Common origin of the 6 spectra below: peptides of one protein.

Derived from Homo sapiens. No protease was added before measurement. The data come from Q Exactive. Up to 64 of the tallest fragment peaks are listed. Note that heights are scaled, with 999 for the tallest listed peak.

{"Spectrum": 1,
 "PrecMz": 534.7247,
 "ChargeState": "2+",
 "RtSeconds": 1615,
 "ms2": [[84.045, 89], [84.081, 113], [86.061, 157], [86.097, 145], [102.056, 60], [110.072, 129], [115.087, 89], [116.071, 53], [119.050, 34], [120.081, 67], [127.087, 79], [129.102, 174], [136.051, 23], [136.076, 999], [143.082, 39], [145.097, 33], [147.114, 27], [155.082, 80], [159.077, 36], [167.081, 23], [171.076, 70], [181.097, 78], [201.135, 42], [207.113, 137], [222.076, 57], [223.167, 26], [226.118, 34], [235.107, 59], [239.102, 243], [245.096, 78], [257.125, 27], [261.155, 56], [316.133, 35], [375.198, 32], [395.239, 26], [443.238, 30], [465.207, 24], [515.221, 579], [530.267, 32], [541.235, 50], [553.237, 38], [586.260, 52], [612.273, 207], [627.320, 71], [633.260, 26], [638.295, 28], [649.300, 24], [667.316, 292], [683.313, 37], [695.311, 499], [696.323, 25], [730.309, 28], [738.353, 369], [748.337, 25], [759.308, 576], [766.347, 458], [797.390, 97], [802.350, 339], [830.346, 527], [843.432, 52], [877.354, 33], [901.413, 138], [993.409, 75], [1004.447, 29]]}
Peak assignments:
Imm-E-H2O 84.045
Imm-E 102.056
Imm-Y 136.076
y2 239.102
internal PM[+15.9949]A 316.133
b5 515.221
b6 612.273
b7-CH4SO 695.311
b7 759.308
b8-CH4SO 766.347
a8 802.350
b8 830.346
b9 993.409
Proposed sequence: GGREDPM[+15.9949]AYG
Confidence: 99%

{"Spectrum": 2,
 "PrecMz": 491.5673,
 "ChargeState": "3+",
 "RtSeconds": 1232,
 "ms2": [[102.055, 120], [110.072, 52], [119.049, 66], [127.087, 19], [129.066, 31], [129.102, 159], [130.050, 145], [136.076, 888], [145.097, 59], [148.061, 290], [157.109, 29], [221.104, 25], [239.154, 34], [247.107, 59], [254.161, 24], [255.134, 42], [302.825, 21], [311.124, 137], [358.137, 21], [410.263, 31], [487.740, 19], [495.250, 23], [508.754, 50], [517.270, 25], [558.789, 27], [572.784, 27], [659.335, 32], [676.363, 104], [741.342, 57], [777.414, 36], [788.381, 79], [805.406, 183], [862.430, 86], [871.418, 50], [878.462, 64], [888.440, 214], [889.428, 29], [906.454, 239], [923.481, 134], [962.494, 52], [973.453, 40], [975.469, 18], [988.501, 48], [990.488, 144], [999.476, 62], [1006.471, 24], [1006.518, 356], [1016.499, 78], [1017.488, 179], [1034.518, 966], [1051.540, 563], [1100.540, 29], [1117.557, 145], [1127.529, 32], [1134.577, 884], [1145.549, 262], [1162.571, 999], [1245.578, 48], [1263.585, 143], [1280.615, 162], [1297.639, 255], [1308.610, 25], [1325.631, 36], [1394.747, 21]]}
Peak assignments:
Imm-E 102.055
Imm-H 110.072
y1-H2O 130.050
Imm-Y 136.076
y1 148.061
b2 254.161
y2 311.124
b3 410.263
b8-H2O^2 508.754
b9-H2O^2 572.784
b5-NH3 659.335
b5 676.363
a6 777.414
b6-NH3 788.381
b6 805.406
a7 878.462
b7-H2O 888.440
b7-NH3 889.428
b7 906.454
a8 1006.518
b8-H2O 1016.499
b8-NH3 1017.488
b8 1034.518
a9 1134.577
b9-NH3 1145.549
b9 1162.571
a10 1297.639
b10-NH3 1308.610
b10 1325.631
Proposed sequence: RPREHETQQYE
Confidence: 99%

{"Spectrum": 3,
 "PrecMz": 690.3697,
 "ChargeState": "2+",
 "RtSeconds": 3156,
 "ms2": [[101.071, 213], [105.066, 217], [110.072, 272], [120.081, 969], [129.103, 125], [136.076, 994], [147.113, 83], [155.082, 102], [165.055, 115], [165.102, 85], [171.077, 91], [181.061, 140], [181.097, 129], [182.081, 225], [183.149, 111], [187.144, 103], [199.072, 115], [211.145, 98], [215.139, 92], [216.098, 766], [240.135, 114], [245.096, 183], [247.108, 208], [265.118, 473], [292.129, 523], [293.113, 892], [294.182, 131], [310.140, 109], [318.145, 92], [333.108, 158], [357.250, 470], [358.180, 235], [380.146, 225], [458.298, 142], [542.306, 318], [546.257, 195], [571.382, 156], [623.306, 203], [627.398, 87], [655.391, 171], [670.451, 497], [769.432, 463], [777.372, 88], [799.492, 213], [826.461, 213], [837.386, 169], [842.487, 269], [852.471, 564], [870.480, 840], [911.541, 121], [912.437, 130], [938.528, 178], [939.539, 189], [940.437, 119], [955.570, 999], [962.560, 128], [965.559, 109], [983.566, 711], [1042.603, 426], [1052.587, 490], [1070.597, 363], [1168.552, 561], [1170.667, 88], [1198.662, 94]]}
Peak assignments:
Imm-Q 101.071
Imm-Y 136.076
y1 182.081
b3-H2O 240.135
y2-H2O 292.129
y2-NH3 293.113
y2 310.140
y3-NH3 380.146
b5 542.306
a6 627.398
b6 655.391
b7 769.432
a8 842.487
b8-H2O 852.471
b8 870.480
a9 955.570
b9-H2O 965.559
b9 983.566
a10 1042.603
b10-H2O 1052.587
b10 1070.597
a11 1170.667
b11 1198.662
Proposed sequence: GSLQRLNTLSQY
Confidence: 99%

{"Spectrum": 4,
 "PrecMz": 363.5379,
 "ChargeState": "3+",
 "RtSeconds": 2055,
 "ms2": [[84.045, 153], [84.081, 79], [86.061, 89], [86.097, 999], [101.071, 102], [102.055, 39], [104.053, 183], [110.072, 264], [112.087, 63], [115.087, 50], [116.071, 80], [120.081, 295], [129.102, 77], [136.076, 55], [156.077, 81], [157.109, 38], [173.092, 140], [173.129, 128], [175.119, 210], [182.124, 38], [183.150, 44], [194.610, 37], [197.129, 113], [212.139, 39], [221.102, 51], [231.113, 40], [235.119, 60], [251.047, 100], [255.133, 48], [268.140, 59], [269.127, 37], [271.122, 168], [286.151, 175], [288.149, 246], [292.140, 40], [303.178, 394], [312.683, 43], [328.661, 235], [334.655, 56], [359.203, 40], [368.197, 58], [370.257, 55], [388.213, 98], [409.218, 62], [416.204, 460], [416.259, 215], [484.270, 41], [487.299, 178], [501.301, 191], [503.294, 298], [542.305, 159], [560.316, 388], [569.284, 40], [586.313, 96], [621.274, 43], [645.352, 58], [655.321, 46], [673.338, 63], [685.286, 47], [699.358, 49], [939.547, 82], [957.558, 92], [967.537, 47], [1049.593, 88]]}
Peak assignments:
Imm-Q-NH3 84.045
Imm-L/I 86.097
Imm-Q 101.071
Imm-M 104.053
Imm-R-NH3 112.087
y1-H2O 157.109
y1 175.119
b2-NH3 271.122
y2-NH3 286.151
b2 288.149
y2 303.178
b6-NH3^2 328.661
a3 388.213
b3 416.204
y3 416.259
y4 503.294
y5-H2O 542.305
y5 560.316
b5-NH3 569.284
b5 586.313
y8-H2O 939.547
y8 957.558
Proposed sequence: MRQLGSLQR
Confidence: 99%

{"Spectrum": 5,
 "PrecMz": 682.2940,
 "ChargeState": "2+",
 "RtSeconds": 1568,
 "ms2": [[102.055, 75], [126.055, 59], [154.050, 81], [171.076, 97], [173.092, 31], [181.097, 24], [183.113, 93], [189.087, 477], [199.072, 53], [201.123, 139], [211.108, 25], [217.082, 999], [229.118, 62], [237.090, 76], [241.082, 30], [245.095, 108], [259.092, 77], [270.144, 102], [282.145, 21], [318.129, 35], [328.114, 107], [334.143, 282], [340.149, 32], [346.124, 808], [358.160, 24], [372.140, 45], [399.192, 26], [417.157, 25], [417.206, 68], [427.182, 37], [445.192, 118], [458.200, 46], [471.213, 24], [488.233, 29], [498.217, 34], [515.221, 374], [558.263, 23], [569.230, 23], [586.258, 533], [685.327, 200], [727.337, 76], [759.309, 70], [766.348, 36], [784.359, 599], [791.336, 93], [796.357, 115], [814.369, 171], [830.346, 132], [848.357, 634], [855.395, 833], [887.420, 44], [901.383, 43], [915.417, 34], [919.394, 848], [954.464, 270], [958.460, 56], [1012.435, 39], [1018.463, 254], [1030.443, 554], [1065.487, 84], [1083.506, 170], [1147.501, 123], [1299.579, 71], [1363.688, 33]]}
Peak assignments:
Imm-E 102.055
y2-CH4SO 173.092
a2 189.087
b2-H2O 199.072
internal EV-CO 201.123
internal EV-H2O 211.108
b2 217.082
internal EV 229.118
y2 237.090
internal EE-H2O 241.082
internal PM[+15.9949] 245.095
internal EE 259.092
y3-CH4SO 270.144
a3 318.129
b3-H2O 328.114
y3 334.143
internal EEV-H2O 340.149
b3 346.124
internal EEV 358.160
b4-H2O 427.182
b4 445.192
internal GRED 458.200
b5-H2O 498.217
y7-CH4SO 727.337
y8-CH4SO 784.359
y7 791.336
y8-H2O 830.346
y8 848.357
y9-CH4SO 855.395
a9 887.420
y9-H2O 901.383
b9 915.417
y9 919.394
y10-CH4SO 954.464
b10-H2O 1012.435
y10 1018.463
b10 1030.443
y11-CH4SO 1083.506
y11 1147.501
Proposed sequence: SEEVAGGREDPM[+15.9949]A
Confidence: 99%

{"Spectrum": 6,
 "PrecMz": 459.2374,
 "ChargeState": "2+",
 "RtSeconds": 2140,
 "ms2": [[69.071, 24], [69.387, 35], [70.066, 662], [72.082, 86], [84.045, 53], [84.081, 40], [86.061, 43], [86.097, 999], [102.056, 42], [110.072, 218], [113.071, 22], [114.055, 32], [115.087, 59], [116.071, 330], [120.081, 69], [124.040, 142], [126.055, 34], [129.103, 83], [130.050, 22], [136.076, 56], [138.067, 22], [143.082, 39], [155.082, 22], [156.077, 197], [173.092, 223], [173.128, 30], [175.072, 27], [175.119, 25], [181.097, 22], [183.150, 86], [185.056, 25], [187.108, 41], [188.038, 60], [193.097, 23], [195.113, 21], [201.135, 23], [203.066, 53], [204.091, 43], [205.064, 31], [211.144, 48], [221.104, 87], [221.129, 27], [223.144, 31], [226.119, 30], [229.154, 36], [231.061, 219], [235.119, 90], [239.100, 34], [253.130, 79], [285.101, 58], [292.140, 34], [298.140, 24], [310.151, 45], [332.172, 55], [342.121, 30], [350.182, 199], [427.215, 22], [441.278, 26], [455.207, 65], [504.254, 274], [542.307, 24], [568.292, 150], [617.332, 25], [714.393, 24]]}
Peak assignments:
Imm-P 70.066
Imm-L/I 86.097
Imm-H 110.072
y1-H2O 138.067
y1 156.077
internal LP-CO 183.150
internal PP 195.113
internal LP 211.144
b2-CH4SO 221.104
y2-H2O 235.119
y2 253.130
b2 285.101
y3-H2O 332.172
b3 342.121
y3 350.182
a4 427.215
b4 455.207
b5 568.292
Proposed sequence: M[+15.9949]HGLLPPH
Confidence: 99%

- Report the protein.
  Ameloblastin (AMBN, Q9NP70).

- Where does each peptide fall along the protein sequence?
  MRQLGSLQR (47-55), GSLQRLNTLSQY (51-62), MHGLLPPH (76-83), RPREHETQQYE (90-100), SEEVAGGREDPMA (262-274), GGREDPMAYG (267-276).

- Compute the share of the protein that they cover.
  50 out of 447 residues (11%).